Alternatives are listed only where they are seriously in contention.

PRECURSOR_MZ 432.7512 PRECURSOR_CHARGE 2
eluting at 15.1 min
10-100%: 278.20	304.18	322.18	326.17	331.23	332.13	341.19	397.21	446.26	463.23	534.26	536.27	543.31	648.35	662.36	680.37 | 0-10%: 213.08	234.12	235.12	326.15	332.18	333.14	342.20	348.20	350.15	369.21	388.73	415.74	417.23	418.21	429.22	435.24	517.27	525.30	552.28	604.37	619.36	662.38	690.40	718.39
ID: ALHPDLAK (confident)
Modified residues: none | Bond coverage: 5 of 7 | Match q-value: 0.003 | From protein: Lumazine-binding domain protein (CCNA_00889, A0A0H3C5U5) | Protein positions: 49-56
Explained peaks: 331.23: y3; 446.26: y4; 543.31: y5; 680.37: y6; 322.18: b3; 534.26: b5; 718.39: b7; 525.30: y5-H2O; 662.36: y6-H2O; 304.18: b3-H2O; 213.08: internal PD; 326.17: internal PDL; 348.20: internal LHP; 350.15: internal HPD; 397.21: internal PDLA; 463.23: internal LHPD

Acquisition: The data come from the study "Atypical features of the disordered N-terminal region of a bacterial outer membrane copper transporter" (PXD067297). Material from Caulobacter vibrioides NA1000 was analysed. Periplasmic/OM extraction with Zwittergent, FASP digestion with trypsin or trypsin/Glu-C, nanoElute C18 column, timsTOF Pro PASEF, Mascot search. Sample conditions: strain: NA1000; medium: PYE. The digestion used trypsin. MS used: timsTOF Pro.